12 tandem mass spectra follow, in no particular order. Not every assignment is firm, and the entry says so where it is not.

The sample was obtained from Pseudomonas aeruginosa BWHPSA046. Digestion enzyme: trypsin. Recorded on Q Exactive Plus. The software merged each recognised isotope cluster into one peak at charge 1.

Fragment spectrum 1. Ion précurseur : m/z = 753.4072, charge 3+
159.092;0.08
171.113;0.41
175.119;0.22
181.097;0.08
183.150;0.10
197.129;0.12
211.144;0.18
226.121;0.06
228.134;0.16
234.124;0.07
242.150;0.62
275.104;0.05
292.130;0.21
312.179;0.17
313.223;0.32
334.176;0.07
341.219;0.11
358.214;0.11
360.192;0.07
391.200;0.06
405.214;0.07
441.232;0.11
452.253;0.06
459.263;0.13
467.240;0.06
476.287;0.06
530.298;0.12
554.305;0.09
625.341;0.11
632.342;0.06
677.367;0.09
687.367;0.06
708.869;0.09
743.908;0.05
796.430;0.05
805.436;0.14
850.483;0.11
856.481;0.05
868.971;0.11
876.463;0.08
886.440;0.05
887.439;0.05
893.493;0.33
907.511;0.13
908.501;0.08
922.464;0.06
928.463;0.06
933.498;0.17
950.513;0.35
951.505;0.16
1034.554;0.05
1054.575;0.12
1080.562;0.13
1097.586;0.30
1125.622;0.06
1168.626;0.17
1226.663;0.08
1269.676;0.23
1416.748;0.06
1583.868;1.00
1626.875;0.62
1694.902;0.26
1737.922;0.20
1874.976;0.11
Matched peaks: 175.119 y1 +R | 312.179 y2 +H | 554.305 y4 +IE | 625.341 y5 +A | 893.493 y7 +PK(carb) | 950.513 y8 +G | 1097.586 y9 +F | 1168.626 y10 +A | 1269.676 y11 +T | 1416.748 y12 +F | 708.869 y12(2+) | 1626.875 y14 +PL | 171.113 b2 +LG | 242.150 b3 +A | 341.219 b4 +V | 632.342 b6 +YQ | 876.463 y7-NH3 | 933.498 y8-NH3 | 1080.562 y9-NH3 | 805.436 y14-NH3(2+) | 1737.922 y15-NH3 | 868.971 y15-H2O(2+) | 313.223 a4 | 183.150 int(PL-CO) | 211.144 int(PL) | 226.121 int(QP) | 228.134 int(GAV) | 292.130 int(YQ) | 334.176 int(AVY) | 358.214 int(PLF) | 391.200 int(VYQ) | 459.263 int(PLFT) | 530.298 int(PLFTA) | 677.367 int(PLFTAF)
Putative peptide: LGAVYQPLFTAFGPK(carb)AIEHR
Estimated probability: 90%
Measured neutral mass: 2257.200 Da

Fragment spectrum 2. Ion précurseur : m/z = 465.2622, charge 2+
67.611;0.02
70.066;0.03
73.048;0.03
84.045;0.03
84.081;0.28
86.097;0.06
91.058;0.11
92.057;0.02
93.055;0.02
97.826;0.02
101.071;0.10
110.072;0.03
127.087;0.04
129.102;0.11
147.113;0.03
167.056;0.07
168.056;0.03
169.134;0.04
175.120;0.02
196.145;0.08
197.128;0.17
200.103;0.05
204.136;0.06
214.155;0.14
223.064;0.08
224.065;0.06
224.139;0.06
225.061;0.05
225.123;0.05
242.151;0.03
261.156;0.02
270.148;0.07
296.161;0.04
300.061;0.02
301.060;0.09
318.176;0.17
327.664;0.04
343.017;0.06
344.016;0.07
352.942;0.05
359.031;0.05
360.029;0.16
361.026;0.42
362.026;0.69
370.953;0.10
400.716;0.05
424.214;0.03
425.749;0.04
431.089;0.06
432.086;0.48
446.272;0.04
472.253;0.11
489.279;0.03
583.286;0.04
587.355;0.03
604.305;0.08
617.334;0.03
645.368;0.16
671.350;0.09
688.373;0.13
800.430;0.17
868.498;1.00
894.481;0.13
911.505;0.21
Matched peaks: 147.113 y1 +K | 204.136 y2 +G | 261.156 y3 +G | 318.176 y4 +G | 489.279 y5 +K(carb) | 617.334 y6 +Q | 688.373 y7 +A | 242.151 b2 +QL | 129.102 y1-H2O | 472.253 y5-NH3 | 671.350 y7-NH3 | 224.139 b2-H2O | 225.123 b2-NH3 | 296.161 b3-NH3 | 424.214 b4-NH3 | 101.071 a1 | 214.155 a2 | 84.045 imm Q-NH3 | 84.081 imm K-NH3 | 86.097 imm L/I
Putative peptide: QLAQK(carb)GGGK
Estimated probability: 90%
Taxon: Pseudomonas aeruginosa
Measured neutral mass: 928.510 Da

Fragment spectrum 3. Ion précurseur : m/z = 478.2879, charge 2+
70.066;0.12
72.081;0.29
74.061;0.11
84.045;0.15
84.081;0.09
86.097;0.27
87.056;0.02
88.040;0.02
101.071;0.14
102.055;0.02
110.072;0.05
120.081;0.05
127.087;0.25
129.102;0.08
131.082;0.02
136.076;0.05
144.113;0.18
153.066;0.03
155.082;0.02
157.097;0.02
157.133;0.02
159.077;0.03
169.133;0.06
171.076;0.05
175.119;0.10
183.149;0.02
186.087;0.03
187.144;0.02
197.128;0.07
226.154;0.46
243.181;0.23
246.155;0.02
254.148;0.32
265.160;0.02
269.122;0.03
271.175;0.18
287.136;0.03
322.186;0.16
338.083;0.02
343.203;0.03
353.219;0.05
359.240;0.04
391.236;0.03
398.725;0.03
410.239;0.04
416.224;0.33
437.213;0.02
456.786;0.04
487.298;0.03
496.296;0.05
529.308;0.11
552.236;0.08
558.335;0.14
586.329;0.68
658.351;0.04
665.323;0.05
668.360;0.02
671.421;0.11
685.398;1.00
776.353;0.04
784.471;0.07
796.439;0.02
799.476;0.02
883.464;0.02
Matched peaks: 175.119 y1 +R | 416.224 y4 +GSP | 529.308 y5 +I | 265.160 y5(2+) | 586.329 y6 +G | 685.398 y7 +V | 343.203 y7(2+) | 784.471 y8 +V | 271.175 b2 +K(carb)V | 254.148 b2-NH3 | 353.219 b3-NH3 | 410.239 b4-NH3 | 144.113 a1 | 243.181 a2 | 129.102 int(VG-CO) | 157.097 int(VG) | 70.066 imm P | 72.081 imm V | 86.097 imm L/I
Putative peptide: K(carb)VVGIGSPR
Estimated probability: 90%
Taxon: Pseudomonas aeruginosa
Measured neutral mass: 954.561 Da

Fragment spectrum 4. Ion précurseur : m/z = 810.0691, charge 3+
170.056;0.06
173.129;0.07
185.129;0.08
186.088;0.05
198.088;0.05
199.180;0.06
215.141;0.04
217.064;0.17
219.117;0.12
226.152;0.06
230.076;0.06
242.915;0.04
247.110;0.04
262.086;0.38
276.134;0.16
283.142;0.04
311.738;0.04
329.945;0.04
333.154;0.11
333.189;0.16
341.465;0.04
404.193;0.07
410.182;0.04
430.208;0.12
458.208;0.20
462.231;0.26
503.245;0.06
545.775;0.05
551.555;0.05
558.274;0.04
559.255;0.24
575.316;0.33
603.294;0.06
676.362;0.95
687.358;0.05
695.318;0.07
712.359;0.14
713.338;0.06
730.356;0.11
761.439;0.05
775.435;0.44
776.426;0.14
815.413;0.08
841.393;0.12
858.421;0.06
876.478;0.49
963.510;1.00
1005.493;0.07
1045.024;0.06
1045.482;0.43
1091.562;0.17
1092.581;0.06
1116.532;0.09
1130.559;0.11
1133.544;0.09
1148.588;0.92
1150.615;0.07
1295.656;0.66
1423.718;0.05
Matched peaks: 333.189 y3 +TGR | 462.231 y4 +E | 575.316 y5 +L | 676.362 y6 +T | 775.435 y7 +V | 876.478 y8 +T | 963.510 y9 +S | 1091.562 y10 +Q | 1148.588 y11 +G | 1295.656 y12 +F | 1423.718 y13 +Q | 712.359 y13(2+) | 262.086 b2 +M(ox)N | 458.208 b4 +PV | 559.255 b5 +T | 730.356 b6 +K(carb) | 858.421 b7 +Q | 1005.493 b8 +F | 503.245 b8(2+) | 1133.544 b9 +Q | 198.088 b2-CH4SO | 713.338 b6-NH3 | 841.393 b7-NH3 | 558.274 b9-H2O(2+) | 186.088 int(GQ) | 215.141 int(TL) | 276.134 int(QF) | 333.154 int(QFG) | 404.193 int(QFQ)
Putative peptide: M(ox)NPVTK(carb)QFQFGQSTVTLETGR
Estimated probability: 90%
Taxon: Pseudomonas aeruginosa
Measured neutral mass: 2427.185 Da

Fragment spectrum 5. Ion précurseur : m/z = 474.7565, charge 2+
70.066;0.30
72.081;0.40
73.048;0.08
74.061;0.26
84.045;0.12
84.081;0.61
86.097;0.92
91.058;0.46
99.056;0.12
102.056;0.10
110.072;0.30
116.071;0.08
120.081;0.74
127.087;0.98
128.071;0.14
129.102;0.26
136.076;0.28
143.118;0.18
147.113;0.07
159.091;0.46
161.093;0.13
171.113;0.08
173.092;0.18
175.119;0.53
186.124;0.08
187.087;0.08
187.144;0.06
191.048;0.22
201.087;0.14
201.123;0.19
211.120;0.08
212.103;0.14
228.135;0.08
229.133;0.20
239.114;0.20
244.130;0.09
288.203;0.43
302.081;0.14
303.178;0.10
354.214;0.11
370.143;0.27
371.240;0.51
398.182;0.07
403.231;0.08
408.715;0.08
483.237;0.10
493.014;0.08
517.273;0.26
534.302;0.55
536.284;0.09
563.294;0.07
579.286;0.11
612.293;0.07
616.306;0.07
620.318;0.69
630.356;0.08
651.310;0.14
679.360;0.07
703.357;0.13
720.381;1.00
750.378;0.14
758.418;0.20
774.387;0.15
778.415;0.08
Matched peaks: 175.119 y1 +R | 371.240 y3 +PV | 534.302 y4 +Y | 720.381 y5 +W | 774.387 b6 | 354.214 y3-NH3 | 517.273 y4-NH3 | 703.357 y5-NH3 | 211.120 b2-H2O | 212.103 b2-NH3 | 398.182 b3-NH3 | 70.066 imm P | 72.081 imm V | 84.081 imm K-NH3 | 136.076 imm Y | 159.091 imm W
Putative peptide: (carb)-GKWYPVR
Estimated probability: 55%
Lower-ranked matches: GK(carb)WYPVR (confidence 30%)
Too few site-determining ions to place the modification firmly.
Taxon: Pseudomonas aeruginosa
Measured neutral mass: 947.498 Da

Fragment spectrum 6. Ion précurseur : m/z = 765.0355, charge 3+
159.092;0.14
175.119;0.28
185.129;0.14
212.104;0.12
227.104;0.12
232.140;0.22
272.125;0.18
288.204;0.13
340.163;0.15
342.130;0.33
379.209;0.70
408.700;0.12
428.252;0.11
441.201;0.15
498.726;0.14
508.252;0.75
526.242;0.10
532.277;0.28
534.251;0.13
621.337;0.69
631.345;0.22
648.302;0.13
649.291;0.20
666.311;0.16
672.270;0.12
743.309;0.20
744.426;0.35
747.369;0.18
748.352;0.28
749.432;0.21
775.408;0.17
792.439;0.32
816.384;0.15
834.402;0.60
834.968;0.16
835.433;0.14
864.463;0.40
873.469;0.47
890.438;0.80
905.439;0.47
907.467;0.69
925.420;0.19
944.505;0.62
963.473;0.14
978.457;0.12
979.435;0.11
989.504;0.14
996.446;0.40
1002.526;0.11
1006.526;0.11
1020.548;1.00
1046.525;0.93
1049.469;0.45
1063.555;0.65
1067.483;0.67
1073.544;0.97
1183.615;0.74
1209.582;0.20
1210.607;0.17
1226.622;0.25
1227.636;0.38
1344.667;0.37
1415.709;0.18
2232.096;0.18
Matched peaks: 175.119 y1 +R | 232.140 y2 +G | 379.209 y3 +F | 508.252 y4 +E | 621.337 y5 +L | 792.439 y6 +K(carb) | 907.467 y7 +D | 1006.526 y8 +V | 1063.555 y9 +G | 532.277 y9(2+) | 1226.622 y10 +Y | 666.311 b6 | 996.446 b9 +VC(cam)A | 1067.483 b10 +A | 775.408 y6-NH3 | 890.438 y7-NH3 | 989.504 y8-NH3 | 1046.525 y9-NH3 | 1209.582 y10-NH3 | 534.251 b5-NH3 | 648.302 b6-H2O | 747.369 b7-H2O | 748.352 b7-NH3 | 1049.469 b10-H2O | 227.104 int(PE) | 272.125 int(GVD) | 342.130 int(PED) | 441.201 int(VPED) | 672.270 int(PEDVC(cam)A) | 1227.636 y10 iso1
Putative peptide: QPVPEDVC(cam)AAYGVDK(carb)LEFGR
Estimated probability: 90%
Measured neutral mass: 2292.085 Da

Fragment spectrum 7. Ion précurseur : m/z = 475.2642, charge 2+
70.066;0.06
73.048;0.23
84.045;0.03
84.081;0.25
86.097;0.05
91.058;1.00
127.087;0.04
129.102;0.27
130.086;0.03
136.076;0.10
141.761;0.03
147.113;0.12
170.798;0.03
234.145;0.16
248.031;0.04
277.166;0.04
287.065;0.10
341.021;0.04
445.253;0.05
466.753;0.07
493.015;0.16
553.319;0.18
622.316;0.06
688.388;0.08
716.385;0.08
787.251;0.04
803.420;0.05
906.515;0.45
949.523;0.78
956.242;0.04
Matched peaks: 147.113 y1 +K | 234.145 y2 +S | 622.316 y5 +PQY | 553.319 b4 | 277.166 b4(2+) | 716.385 b5 +Y | 803.420 b6 +S | 129.102 y1-H2O | 130.086 y1-NH3 | 688.388 a5 | 466.753 precursor-NH3(2+) | 949.523 precursor | 70.066 imm P | 84.045 imm Q-NH3 | 84.081 imm K-NH3 | 136.076 imm Y
Putative peptide: K(carb)RPQYSK
Estimated probability: 90%
Taxon: Pseudomonas aeruginosa
Measured neutral mass: 948.514 Da

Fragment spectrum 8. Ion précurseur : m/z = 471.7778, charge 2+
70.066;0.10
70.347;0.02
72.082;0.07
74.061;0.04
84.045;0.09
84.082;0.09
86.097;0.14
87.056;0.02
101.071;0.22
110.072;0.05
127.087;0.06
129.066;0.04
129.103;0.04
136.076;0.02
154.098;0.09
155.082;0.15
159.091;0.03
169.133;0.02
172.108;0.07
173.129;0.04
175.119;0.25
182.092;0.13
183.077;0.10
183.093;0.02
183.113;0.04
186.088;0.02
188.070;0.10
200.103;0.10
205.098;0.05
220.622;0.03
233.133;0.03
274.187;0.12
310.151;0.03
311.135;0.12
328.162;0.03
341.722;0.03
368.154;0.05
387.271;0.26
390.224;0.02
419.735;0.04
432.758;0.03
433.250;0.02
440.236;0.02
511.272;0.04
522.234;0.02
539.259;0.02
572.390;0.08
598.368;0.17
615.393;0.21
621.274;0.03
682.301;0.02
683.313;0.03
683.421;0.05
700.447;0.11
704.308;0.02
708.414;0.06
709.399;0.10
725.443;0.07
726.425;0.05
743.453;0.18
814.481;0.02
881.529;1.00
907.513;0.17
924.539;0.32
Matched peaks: 175.119 y1 +R | 274.187 y2 +V | 387.271 y3 +L | 615.393 y5 +GK(carb) | 743.453 y6 +Q | 200.103 b2 +QA | 328.162 b3 +Q | 598.368 y5-NH3 | 726.425 y6-NH3 | 182.092 b2-H2O | 183.077 b2-NH3 | 310.151 b3-H2O | 311.135 b3-NH3 | 368.154 b4-NH3 | 539.259 b5-NH3 | 101.071 a1 | 172.108 a2 | 186.088 int(QG) | 72.082 imm V | 84.045 imm Q-NH3 | 86.097 imm L/I
Putative peptide: QAQGK(carb)LVR
Estimated probability: 90%
Taxon: Pseudomonas aeruginosa
Measured neutral mass: 941.541 Da

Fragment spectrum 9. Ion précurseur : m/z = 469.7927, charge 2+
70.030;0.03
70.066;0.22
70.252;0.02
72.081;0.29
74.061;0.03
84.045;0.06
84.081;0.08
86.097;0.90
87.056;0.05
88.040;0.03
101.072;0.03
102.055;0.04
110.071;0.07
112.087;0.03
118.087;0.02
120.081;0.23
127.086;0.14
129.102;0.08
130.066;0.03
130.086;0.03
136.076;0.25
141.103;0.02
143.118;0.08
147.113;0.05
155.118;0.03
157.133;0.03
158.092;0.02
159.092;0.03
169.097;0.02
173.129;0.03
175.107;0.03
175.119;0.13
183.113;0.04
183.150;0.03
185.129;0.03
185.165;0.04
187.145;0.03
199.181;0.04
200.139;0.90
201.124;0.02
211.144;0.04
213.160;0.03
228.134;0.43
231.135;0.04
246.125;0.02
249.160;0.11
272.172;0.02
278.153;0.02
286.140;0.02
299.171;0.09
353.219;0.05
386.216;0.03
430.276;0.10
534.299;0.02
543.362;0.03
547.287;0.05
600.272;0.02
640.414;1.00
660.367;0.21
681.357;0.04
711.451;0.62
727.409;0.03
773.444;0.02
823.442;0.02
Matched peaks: 175.119 y1 +R | 430.276 y4 +AAI | 543.362 y5 +L | 640.414 y6 +P | 711.451 y7 +A | 228.134 b2 +(cam)-GL | 299.171 b3 +A | 158.092 y1-NH3 | 87.056 a1 | 200.139 a2 | 141.103 int(AP-CO) | 157.133 int(LA-CO) | 169.097 int(AP) | 183.150 int(PL-CO) | 185.129 int(LA) | 211.144 int(PL) | 353.219 int(APLA) | 70.066 imm P | 86.097 imm L/I | 112.087 imm R-NH3
Putative peptide: (cam)-GLAPLAAIR
Estimated probability: 55%
Measured neutral mass: 937.571 Da

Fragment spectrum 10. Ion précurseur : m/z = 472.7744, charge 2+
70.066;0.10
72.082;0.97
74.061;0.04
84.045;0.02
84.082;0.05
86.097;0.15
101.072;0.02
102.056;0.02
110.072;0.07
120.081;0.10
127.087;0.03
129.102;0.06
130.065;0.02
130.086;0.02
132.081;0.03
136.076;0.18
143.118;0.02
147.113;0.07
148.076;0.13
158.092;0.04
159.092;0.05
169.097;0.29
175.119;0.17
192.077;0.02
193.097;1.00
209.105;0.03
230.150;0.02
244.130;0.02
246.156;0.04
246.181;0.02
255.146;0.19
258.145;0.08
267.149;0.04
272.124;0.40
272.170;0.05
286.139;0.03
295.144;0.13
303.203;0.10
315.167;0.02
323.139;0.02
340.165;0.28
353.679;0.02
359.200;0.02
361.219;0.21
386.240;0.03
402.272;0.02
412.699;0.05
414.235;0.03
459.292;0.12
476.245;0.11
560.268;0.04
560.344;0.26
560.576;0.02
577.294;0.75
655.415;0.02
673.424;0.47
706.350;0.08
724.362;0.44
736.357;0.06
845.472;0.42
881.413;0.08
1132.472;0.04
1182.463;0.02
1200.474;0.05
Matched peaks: 147.113 y1 +K | 246.181 y2 +V | 303.203 y3 +G | 402.272 y4 +V | 459.292 y5 +G | 230.150 y5(2+) | 560.344 y6 +T | 673.424 y7 +I | 845.472 y8 +D(cam) | 272.124 b2 +VD(cam) | 129.102 y1-H2O | 130.086 y1-NH3 | 655.415 y7-H2O | 414.235 y8-H2O(2+) | 244.130 a2 | 258.145 int(TGV) | 315.167 int(TGVG) | 72.082 imm V | 74.061 imm T | 84.082 imm K-NH3 | 86.097 imm L/I
Putative peptide: VD(cam)ITGVGVK
Estimated probability: 75%
Measured neutral mass: 943.534 Da

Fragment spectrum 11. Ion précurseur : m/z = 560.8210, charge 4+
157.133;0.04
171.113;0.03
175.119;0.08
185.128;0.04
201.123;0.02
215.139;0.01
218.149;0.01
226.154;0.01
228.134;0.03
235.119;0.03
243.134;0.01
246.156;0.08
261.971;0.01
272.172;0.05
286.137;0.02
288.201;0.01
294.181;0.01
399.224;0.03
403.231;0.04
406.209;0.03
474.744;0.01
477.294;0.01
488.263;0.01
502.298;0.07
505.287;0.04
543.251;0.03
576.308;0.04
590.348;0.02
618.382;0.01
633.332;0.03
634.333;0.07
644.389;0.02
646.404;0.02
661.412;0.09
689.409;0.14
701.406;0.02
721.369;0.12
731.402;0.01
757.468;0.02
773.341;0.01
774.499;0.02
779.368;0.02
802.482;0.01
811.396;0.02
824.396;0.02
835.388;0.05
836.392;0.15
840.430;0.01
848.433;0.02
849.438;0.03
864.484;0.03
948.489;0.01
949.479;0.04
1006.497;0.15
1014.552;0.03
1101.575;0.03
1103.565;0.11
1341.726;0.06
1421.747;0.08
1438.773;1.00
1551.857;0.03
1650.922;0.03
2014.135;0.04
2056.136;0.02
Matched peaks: 175.119 y1 +R | 403.231 y3 +VE | 502.298 y4 +V | 1014.552 y9 | 1341.726 y12 +GNR | 1438.773 y13 +P | 1551.857 y14 +I | 1650.922 y15 +V | 2056.136 y18 +PHK(carb) | 185.128 b2 +LA | 689.409 b6 | 1421.747 y13-NH3 | 157.133 a2 | 661.412 a6 | 215.139 int(TL) | 235.119 int(PH) | 505.287 int(PHK(carb)V)
Putative peptide: LAPHK(carb)VIPGNRPSNTLVVER
Estimated probability: 35%
Measured neutral mass: 2239.255 Da

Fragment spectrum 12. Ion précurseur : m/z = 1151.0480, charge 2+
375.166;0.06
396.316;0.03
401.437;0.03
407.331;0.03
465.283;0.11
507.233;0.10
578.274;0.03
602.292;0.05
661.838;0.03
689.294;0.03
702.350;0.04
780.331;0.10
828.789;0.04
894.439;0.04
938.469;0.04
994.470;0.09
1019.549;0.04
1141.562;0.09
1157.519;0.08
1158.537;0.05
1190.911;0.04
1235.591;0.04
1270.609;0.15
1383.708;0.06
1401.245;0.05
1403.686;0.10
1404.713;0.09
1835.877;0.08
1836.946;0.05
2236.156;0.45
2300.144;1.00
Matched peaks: 780.331 y7 | 994.470 y9 +TL | 1157.519 y10 +Y | 1270.609 y11 +L | 1383.708 y12 +I
Putative peptide: ELSQQDSEILYTLGSQM(ox)ADR selected as M+1
Estimated probability: 85%
Taxon: Pseudomonas aeruginosa
Measured neutral mass: 2300.081 Da (M+1 peak)